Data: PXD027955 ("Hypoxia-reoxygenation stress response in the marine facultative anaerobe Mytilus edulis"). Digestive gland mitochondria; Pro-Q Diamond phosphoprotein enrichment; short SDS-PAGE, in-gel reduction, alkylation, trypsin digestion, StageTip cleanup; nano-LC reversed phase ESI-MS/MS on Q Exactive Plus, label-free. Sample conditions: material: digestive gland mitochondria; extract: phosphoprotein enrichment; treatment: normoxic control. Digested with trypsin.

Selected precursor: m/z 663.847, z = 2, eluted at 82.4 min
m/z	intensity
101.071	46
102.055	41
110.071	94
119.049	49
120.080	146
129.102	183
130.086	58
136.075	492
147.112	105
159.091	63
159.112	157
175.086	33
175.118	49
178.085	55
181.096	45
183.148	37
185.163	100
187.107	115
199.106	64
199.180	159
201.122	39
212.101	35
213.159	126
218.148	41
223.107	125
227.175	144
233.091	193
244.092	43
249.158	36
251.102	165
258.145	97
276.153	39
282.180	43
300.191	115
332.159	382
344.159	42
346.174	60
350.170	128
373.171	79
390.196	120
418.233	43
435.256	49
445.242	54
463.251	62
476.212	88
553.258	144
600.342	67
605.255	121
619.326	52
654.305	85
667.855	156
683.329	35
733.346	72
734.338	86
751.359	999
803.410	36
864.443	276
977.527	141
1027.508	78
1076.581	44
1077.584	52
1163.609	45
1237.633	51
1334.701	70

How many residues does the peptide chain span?
11 residues in total.

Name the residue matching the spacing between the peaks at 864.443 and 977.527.
Observed 113.084, residue mass 113.084, matched to leucine or isoleucine (L/I).

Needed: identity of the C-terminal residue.
Lysine, symbol K.

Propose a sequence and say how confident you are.
YSVLLPTYNEK
Confidence: 0.90

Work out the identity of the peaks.
- y6+, 751.359
- Imm-Y, 136.075
- b3-H2O+, 332.159
- y7+, 864.443
- b2-H2O+, 233.091
- y1-H2O+, 129.102
- b2+, 251.102
- int(LL-CO), 199.180
- int(SV-CO), 159.112
- int(LL), 227.175
- y4+, 553.258
- y8+, 977.527
- b3+, 350.170
- int(VL), 213.159
- a2+, 223.107
- int(PTYNE), 605.255
- y3+, 390.196
- int(SV), 187.107
- int(SVL), 300.191
- y1+, 147.112
- int(VL-CO), 185.163
- y2-H2O+, 258.145
- int(PTYN), 476.212
- y6-NH3+, 734.338
- y5+, 654.305
- y3-NH3+, 373.171
- y6-H2O+, 733.346
- int(PT), 199.106
- b4+, 463.251
- y1-NH3+, 130.086
- b4-H2O+, 445.242
- y9+ M+1, 1077.584
- a4+, 435.256
- int(PT-H2O), 181.096
- y9+, 1076.581
- int(SVL-H2O), 282.180
- int(NE), 244.092
- Imm-E, 102.055
- y2+, 276.153

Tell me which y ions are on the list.
y1, y2, y3, y4, y5, y6, y7, y8 and y9.